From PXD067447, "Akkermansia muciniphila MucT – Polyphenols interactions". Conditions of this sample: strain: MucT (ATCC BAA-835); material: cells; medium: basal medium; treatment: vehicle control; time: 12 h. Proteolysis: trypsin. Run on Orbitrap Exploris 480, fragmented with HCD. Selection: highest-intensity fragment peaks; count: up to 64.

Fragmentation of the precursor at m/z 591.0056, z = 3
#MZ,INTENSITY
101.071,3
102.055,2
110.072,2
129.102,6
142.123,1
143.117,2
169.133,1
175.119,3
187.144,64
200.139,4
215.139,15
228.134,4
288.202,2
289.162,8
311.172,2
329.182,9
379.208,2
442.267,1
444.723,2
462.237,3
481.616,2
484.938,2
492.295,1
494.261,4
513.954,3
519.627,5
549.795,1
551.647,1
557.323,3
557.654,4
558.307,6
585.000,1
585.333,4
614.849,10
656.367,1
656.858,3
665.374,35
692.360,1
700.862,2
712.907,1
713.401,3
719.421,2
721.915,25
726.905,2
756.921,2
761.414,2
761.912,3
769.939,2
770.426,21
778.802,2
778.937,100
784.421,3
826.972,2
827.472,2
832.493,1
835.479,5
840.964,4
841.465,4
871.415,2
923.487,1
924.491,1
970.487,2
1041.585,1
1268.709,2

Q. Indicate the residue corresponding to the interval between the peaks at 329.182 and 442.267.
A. The gap is 113.085, which matches leucine or isoleucine (L/I), residue mass 113.084.

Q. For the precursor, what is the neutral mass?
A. Mass (neutral) 1769.995 Da, computed as (m/z − 1.00728) × 3.

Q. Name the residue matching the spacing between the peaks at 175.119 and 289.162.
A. The match is asparagine (N): gap 114.043, residue mass 114.043.

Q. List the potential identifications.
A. TLNLTLKVWRQENR (0.99)

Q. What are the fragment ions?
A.
  101.071 Imm-Q
  102.055 Imm-E
  175.119 y1
  187.144 a2
  200.139 LN-CO internal
  215.139 b2
  228.134 LN internal
  289.162 y2
  311.172 b3-H2O
  329.182 b3
  442.267 b4
  444.723 y6²⁺
  481.616 y11³⁺
  494.261 y7²⁺
  519.627 y12³⁺
  549.795 y8-NH3²⁺
  557.323 y13³⁺
  557.654 y13³⁺ iso1
  558.307 y8²⁺
  585.000 precursor-H2O³⁺
  585.333 precursor-NH3³⁺
  614.849 y9²⁺
  656.367 y10-H2O²⁺
  656.858 y10-NH3²⁺
  665.374 y10²⁺
  712.907 y11-H2O²⁺
  713.401 y11-NH3²⁺
  721.915 y11²⁺
  770.426 y12-NH3²⁺
  778.937 y12²⁺
  826.972 y13-NH3²⁺
  827.472 y13-NH3²⁺ iso1
  835.479 y13²⁺
  871.415 y6-NH3
  970.487 y7-NH3